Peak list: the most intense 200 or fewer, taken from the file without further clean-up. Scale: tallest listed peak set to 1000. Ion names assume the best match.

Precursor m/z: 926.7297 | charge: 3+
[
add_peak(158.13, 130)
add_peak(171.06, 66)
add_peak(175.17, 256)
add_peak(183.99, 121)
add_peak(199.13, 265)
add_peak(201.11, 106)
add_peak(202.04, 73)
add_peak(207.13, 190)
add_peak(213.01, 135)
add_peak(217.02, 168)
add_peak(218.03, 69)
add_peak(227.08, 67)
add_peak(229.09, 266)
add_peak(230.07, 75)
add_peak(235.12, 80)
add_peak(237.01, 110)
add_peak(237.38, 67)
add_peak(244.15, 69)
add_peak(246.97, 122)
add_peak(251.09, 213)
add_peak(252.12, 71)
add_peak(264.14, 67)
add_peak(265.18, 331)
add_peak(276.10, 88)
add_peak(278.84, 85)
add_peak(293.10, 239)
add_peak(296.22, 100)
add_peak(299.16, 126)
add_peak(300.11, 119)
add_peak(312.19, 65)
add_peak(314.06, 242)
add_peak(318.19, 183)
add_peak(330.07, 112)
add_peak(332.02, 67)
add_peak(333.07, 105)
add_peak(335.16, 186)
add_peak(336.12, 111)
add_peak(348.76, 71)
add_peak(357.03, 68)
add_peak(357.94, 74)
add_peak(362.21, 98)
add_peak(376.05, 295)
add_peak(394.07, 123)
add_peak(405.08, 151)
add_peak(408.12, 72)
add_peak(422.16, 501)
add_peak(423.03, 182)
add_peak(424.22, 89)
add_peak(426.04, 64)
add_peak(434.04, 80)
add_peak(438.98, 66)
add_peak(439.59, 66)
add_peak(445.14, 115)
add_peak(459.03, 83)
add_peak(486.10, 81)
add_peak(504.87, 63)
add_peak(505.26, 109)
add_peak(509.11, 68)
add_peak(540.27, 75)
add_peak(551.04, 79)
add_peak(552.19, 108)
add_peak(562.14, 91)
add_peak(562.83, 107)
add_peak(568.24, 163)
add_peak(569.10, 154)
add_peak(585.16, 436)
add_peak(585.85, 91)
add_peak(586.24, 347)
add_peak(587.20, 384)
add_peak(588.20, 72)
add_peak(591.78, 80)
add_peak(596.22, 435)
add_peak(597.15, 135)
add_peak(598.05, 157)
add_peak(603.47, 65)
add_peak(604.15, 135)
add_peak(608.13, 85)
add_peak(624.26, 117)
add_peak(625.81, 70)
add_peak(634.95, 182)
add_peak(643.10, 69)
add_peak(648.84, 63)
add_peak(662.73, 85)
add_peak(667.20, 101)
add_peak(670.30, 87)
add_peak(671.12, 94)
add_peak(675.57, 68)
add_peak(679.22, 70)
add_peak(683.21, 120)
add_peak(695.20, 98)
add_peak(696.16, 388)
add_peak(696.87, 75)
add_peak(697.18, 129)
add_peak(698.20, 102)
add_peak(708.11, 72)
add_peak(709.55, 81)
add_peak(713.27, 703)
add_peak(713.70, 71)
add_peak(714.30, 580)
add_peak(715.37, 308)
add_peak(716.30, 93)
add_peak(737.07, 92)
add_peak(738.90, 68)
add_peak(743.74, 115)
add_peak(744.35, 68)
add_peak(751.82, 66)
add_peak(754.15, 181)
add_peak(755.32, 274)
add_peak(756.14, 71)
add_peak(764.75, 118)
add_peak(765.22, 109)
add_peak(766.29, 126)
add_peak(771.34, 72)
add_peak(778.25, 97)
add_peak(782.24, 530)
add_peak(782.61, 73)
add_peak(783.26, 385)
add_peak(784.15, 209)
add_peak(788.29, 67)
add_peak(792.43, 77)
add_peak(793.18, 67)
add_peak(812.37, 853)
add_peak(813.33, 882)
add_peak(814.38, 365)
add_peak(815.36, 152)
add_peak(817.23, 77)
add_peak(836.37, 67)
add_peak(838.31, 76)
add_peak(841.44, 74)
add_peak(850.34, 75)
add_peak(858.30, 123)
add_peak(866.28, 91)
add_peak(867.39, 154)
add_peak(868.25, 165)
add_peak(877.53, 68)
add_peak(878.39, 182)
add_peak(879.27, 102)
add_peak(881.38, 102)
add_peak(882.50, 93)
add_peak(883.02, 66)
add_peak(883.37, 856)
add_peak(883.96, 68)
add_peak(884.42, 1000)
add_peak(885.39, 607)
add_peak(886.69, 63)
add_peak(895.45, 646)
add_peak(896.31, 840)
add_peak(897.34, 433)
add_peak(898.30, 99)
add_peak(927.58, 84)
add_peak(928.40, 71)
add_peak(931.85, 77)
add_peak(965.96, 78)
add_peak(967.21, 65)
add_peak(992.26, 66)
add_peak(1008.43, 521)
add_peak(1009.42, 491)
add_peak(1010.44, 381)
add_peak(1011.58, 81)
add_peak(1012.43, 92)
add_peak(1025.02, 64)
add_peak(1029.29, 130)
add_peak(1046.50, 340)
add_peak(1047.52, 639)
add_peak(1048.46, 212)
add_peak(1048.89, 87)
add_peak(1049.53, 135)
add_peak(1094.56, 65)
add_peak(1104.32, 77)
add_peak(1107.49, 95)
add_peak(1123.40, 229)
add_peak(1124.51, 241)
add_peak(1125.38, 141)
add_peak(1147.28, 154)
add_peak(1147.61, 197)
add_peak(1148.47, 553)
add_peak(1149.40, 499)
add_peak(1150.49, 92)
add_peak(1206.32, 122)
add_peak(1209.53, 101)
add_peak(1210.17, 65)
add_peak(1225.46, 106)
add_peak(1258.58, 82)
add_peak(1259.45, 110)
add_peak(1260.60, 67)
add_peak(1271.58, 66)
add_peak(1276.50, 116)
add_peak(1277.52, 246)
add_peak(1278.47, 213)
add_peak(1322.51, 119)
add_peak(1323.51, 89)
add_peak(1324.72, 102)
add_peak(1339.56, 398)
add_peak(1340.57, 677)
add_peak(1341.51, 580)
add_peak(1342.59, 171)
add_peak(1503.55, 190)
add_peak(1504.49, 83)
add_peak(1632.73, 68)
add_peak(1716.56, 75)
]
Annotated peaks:
- y1+, 175.17
- y2+, 335.16
- y3+, 422.16
- y4+, 585.16
- y4++, 293.10
- y5+, 713.27
- y6+, 812.37
- y7+, 883.37
- y8+, 1046.50
- y9+, 1147.61
- y10+, 1276.50
- b2+, 229.09
- b5+, 596.22
- b6+, 782.24
- b7+, 895.45
- b8+, 1008.43
- b8++, 504.87
- b9+, 1123.40
- b11+, 1339.56
- b11++, 670.30
- b12++, 751.82
- y10-H2O+, 1258.58
- b6-NH3+, 765.22
- a2+, 201.11
- y4-NH3+ or a5+, 568.24
- y3+ isotope, 423.03
- b5+ isotope, 597.15
Peptide: [+57.0215]-GNDDHWIIDTDYETYAVQYSC[+57.0215]R
Conf.: low, 55%
Not ruled out: GNDDH[+57.0215]WIIDTDYETYAVQYSC[+57.0215]R, very low, 5%
Neutral mass: 2777.167 Da

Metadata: Peptides were produced with trypsin as the protease. Fragmentation = HCD. Low-resolution MS/MS; allow 0.5 m/z on fragment masses.